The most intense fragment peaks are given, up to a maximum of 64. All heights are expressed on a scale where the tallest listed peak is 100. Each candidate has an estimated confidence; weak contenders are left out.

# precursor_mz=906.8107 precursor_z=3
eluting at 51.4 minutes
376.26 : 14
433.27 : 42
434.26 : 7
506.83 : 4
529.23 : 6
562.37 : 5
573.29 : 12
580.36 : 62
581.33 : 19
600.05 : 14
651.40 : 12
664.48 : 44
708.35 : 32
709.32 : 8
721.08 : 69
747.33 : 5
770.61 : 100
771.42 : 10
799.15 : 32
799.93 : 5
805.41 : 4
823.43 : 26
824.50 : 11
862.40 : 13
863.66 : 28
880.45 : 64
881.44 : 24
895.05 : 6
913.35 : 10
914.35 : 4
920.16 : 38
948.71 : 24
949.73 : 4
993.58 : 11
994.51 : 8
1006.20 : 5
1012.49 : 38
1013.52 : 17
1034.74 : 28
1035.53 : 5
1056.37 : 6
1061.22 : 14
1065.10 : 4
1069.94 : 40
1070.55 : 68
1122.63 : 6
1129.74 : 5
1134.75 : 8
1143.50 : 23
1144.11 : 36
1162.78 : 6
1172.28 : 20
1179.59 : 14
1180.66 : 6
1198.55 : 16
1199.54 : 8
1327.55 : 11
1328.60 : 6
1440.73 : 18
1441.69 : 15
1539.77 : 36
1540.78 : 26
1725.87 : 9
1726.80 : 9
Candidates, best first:
  (tmt)-DLDPNEVWEIVGELGDGAFGK(tmt) 99%
Chemical formula: C117[13C]8H190N26[15N]2O39
Calculated mass: 2717.3954 Da
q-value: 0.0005
Protein: Serine/threonine-protein kinase 10 (STK10, O94804)
Protein positions: 29-49
Species: Homo sapiens
Measured neutral mass: 2717.410 Da
Peak annotations:
770.61,b11++
721.08,b10++
880.45,y7
580.36,y3
664.48,b9++
433.27,y2
1069.94,b18++
1012.49,b7
920.16,b14++
1539.77,b11
799.15,b12++
708.35,y5
1034.74,b17++
863.66,b13++
1540.78,b11 iso1
823.43,y6
881.44,y7 iso1
948.71,b15++
1143.50,b19++
1172.28,b20++
581.33,y3 iso1
1440.73,b10
1013.52,b7 iso1
1198.55,b8
1441.69,b10 iso1
600.05,b8++
376.26,y1
1179.59,y10
1061.22,b18-H2O++
862.40,y7-H2O
573.29,b3
651.40,y4
1327.55,b9
993.58,y8
824.50,y6 iso1
913.35,b6
1726.80,b13 iso1
1725.87,b13
1199.54,b8 iso1
1134.75,b19-H2O++
709.32,y5 iso1
434.26,y2 iso1
1328.60,b9 iso1
1122.63,y9
562.37,y3-H2O
1006.20,b16++
914.35,b6 iso1
506.83,b7++
805.41,y6-H2O

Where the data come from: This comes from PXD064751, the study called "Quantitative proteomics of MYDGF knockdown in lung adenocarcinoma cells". Sample organism: Homo sapiens. Protein in TEABC, TCEP reduction, MMTS alkylation, trypsin digestion, TMT 6-plex labelling and pooling; SCX fractionation then nano reversed-phase C18 LC-MS/MS on an Orbitrap Fusion Lumos. Enzyme used for proteolysis: trypsin. Instrument: Orbitrap Fusion Lumos (fragmentation by CID). Fragment m/z values are accurate only to about 0.5.